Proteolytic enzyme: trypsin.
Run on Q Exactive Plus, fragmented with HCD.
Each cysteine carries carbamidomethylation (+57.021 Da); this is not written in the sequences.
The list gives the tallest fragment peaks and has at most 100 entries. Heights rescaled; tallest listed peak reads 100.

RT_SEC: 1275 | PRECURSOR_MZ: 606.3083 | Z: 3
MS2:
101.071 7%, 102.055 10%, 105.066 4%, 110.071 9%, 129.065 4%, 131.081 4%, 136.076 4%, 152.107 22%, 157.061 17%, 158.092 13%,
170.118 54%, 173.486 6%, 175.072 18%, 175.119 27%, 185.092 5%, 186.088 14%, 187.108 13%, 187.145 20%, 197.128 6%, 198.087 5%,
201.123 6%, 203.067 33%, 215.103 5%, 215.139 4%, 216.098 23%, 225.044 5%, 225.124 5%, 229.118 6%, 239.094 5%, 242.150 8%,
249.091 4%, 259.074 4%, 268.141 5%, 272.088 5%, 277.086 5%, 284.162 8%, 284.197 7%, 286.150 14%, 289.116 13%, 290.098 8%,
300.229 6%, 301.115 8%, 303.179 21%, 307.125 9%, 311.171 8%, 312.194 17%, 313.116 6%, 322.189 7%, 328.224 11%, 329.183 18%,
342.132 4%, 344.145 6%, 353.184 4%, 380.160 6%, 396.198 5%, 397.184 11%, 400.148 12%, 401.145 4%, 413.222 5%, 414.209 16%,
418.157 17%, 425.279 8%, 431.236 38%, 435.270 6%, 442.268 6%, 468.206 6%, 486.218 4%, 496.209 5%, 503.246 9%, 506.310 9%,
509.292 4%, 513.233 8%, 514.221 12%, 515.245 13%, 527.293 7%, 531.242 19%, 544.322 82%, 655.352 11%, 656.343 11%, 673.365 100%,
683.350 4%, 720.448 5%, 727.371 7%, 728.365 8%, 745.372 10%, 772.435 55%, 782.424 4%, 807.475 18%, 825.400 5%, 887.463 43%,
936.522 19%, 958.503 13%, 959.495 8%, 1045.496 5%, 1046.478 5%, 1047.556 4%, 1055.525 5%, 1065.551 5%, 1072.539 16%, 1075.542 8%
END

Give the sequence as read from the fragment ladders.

The precursor at m/z 606.3083, charge 3+, has a neutral mass of 1815.903 Da.

We read the y series from the C-terminus, starting from water plus a proton (19.018):
y1 175.119: +156.101 = R
y2 303.179: +128.060 = Q
y3 431.236: +128.057 = Q
y4 544.322: +113.086 = L/I
y5 673.365: +129.043 = E
y6 772.435: +99.070 = V
y7 887.463: +115.028 = D
y8 958.503: +71.040 = A
y9 1072.539: +114.036 = N
From the end of the y ladder to the whole peptide (MH+): 744.37 = a stretch that the mass alone does not identify

b ions in order from the N-terminus, measured from a proton (1.007):
b2 203.067: +202.060 = a gap that fits A + M, or D + S (order open)
b3 290.098: +87.031 = S
b4 418.157: +128.059 = Q
b5 531.242: +113.085 = L/I
b? 745.372: +214.130 = a gap that fits L/I + T (order open)
b? 1045.496: +300.124 = a gap that fits H + Y, or N + W (order open)

From these steps alone: {202.060}SQL{214.130}NADVELQQR. Each L may be isoleucine.

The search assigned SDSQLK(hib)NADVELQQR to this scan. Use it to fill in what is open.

202.060 Da is SD, whose residues add up to 202.059.
214.130 Da is K(hib), whose residues add up to 214.132.
Total: 1815.896 Da calculated, 1815.903 Da from the precursor.

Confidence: highly likely, 90%
What each peak is: 101.071 = immonium Q, 102.055 = immonium E, 158.092 = y1-NH3, 175.072 = a2, 175.119 = y1, 186.088 = int NA, 187.108 = int DV-CO, 198.087 = int SQ-H2O, 201.123 = int VE-CO, 203.067 = b2, 215.103 = int DV, 216.098 = int SQ, 229.118 = int VE, 242.150 = int QL, 272.088 = b3-H2O, 286.150 = y2-NH3, 290.098 = b3, 300.229 = int LK(hib)-CO, 301.115 = int NAD, 303.179 = y2, 328.224 = int LK(hib), 329.183 = int K(hib)N, 344.145 = int DVE, 400.148 = b4-H2O, 414.209 = y3-NH3, 418.157 = b4, 431.236 = y3, 442.268 = int LK(hib)N, 503.246 = a5, 513.233 = b5-H2O, 514.221 = b5-NH3, 515.245 = int K(hib)NAD, 527.293 = y4-NH3, 531.242 = b5, 544.322 = y4, 655.352 = y5-H2O, 656.343 = y5-NH3, 673.365 = y5, 727.371 = b6-H2O, 745.372 = b6, 772.435 = y6, 887.463 = y7, 958.503 = y8, 1045.496 = b9, 1055.525 = y9-NH3, 1072.539 = y9